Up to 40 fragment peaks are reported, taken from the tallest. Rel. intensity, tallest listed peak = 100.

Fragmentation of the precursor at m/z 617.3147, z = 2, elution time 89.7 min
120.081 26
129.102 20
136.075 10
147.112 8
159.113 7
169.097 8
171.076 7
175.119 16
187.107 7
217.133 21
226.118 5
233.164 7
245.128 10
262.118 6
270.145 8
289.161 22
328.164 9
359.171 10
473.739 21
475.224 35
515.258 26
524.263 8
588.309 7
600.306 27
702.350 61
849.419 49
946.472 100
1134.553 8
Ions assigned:
175.119 → y1
475.224 → y4
588.309 → y5
702.350 → y6
849.419 → y7
946.472 → y8
473.739 → y8²⁺
524.263 → y9²⁺
1134.553 → y10
187.107 → b2
515.258 → y9-H2O²⁺
169.097 → b2-H2O
270.145 → b3-H2O
159.113 → a2
217.133 → int. PF-CO
245.128 → int. PF
262.118 → int. FN
359.171 → int. PFN
120.081 → imm F
Peptide candidates:
* VSTPFNINEGR (prob. 0.99)
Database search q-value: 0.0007
Order not fixed by the main ion series: N8-G10

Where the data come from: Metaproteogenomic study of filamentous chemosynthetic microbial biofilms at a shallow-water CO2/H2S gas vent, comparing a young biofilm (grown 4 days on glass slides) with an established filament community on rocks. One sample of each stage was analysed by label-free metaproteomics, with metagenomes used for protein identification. Recorded for this sample: organism: microbial mat metagenome (Epsilon- and Gammaproteobacteria); material: filamentous microbial biofilm; setting: shallow-water marine gas vent, about 3 m depth; extract: total protein, Laemmli buffer and urea, in-gel trypsin digest; method: label-free nanoLC-MS/MS, C18, Q Exactive HF, data-dependent acquisition. Digestion was done with trypsin.